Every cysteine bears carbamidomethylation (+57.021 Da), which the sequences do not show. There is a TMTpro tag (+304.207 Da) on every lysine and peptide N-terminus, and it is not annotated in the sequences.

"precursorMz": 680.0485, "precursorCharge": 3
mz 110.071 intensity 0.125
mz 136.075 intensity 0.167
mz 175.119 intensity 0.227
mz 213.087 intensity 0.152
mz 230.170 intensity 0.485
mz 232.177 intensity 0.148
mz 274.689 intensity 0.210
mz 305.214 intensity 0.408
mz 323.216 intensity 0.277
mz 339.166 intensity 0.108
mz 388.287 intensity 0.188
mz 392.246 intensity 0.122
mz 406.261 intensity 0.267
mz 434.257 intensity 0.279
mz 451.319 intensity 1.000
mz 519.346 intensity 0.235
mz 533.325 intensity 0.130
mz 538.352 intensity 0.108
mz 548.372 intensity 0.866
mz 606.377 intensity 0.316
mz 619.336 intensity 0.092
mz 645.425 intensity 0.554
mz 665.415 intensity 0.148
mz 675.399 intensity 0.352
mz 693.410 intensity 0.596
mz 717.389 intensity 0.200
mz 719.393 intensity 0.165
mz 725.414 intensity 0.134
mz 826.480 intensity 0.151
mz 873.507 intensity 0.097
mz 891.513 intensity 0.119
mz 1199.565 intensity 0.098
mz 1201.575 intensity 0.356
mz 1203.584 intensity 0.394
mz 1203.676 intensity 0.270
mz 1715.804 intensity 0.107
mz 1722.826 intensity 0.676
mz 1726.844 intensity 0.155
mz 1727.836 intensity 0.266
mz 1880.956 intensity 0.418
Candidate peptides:
1) TLSSPTGTETNPPK (99%)
Chemical formula: C76[13C]14H150N18[15N]4O30 | Theoretical neutral mass: 2037.1239 Da | Backbone bonds with an ion: 8 of 13 | Taxon: Mus musculus | Neutral mass: 2037.124 Da | Residues whose order the peaks leave open: P5-T6, G7-N11
Fragment matches:
y2(2+): 274.69
intact tag: 305.21
y3(2+): 323.22
b1: 406.26
y1: 451.32
b2: 519.35
y2: 548.37
b3: 606.38
y3: 645.43
a4: 665.42
b4-H2O: 675.40
b4: 693.41
b6-H2O: 873.51
b6: 891.51

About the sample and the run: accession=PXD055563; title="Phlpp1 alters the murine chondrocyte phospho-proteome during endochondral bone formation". The sample was sourced from Mus musculus. Sample details: material: chondrocytes; extract: total protein (unenriched); fraction: 05. Digestion of the proteins employed trypsin. Measurements were performed with Orbitrap Fusion Lumos as the instrument.